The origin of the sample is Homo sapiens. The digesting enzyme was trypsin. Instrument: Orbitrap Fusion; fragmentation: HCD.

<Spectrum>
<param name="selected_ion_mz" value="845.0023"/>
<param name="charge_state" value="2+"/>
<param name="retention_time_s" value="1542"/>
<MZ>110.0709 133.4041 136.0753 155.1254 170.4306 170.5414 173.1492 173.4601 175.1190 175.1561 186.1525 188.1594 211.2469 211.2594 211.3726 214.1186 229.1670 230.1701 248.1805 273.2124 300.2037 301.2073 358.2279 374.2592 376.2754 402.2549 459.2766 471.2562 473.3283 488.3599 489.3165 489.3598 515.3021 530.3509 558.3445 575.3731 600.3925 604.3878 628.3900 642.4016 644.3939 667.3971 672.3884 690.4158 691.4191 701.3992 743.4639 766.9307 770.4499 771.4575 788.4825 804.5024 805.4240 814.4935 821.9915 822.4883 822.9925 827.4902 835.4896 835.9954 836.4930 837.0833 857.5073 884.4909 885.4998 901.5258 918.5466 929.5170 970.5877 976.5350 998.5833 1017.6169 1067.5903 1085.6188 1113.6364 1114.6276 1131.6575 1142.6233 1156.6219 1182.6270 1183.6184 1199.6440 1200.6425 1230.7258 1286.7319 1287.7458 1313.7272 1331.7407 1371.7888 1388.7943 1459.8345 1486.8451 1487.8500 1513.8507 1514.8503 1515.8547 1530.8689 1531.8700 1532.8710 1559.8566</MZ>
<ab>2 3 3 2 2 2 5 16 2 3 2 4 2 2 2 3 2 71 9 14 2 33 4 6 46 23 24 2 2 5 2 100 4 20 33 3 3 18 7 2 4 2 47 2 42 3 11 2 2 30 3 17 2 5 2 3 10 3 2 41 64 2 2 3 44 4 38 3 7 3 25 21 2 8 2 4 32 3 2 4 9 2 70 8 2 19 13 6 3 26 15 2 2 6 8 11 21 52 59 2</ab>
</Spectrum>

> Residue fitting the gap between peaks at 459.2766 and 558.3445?
Between the peaks lies a gap of 99.0679, matching valine (V), for which the residue mass is 99.0684.

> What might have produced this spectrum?
(tmt)-ATGVNVNISDLK(tmt) (99%)

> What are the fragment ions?
214.12: internal VN | 230.17: whole tag | 273.21: a1+ | 301.21: b1+ | 374.26: a2+ | 376.28: y1+ | 402.25: b2+ | 459.28: b3+ | 489.36: y2+ | 530.35: a4+ | 558.34: b4+ | 604.39: y3+ | 644.39: a5+ | 672.39: b5+ | 691.42: y4+ | 743.46: a6+ | 771.46: b6+ | 804.50: y5+ | 836.00: prec-H2O++ | 836.49: prec-NH3++ | 857.51: a7+ | 885.50: b7+ | 901.53: y6-NH3+ | 918.55: y6+ | 970.59: a8+ | 998.58: b8+ | 1017.62: y7+ | 1085.62: b9+ | 1114.63: y8-NH3+ | 1131.66: y8+ | 1182.63: b10-H2O+ | 1183.62: b10-NH3+ | 1200.64: b10+ | 1230.73: y9+ | 1287.75: y10+ | 1313.73: b11+ | 1388.79: y11+

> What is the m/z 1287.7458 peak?
At m/z 1287.7458 the ion is y10+, which denotes the last 10 residues (GVNVNISDLK), charge 1+.

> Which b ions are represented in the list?
b1, b2, b3, b4, b5, b6, b7, b8, b9, b10 and b11.

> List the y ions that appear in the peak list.
y1, y2, y3, y4, y5, y6, y7, y8, y9, y10 and y11.